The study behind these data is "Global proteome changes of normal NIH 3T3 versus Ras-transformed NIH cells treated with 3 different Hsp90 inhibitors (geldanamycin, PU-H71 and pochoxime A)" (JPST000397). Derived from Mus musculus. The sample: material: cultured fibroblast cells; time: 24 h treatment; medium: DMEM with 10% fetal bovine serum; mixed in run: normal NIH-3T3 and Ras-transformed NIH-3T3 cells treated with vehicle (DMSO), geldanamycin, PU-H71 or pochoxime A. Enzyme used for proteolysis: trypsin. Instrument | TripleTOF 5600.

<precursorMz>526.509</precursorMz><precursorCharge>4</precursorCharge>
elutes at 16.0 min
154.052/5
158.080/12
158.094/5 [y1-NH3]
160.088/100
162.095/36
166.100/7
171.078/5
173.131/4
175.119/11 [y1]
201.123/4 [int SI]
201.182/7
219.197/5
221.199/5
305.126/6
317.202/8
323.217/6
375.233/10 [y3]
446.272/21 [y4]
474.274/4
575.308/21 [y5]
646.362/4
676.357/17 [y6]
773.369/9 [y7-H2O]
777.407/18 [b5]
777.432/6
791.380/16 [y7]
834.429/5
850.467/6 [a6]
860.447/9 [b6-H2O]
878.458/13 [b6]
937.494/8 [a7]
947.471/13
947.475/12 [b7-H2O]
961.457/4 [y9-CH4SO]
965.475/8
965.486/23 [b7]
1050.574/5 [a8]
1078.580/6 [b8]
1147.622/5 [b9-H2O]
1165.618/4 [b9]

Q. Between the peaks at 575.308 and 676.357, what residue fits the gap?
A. Here the gap is 101.049, a match for threonine (T) with its residue mass of 101.048.

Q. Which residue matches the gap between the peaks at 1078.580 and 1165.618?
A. The residue matching the gap of 87.038 is serine (S), residue mass 87.032.

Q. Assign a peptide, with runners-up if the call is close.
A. [iTRAQ8plex]-RGSGDTSISM[Oxidation]DTEASIR
Assignment confidence: 99%

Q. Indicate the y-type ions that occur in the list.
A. y1, y3, y4, y5, y6 and y7.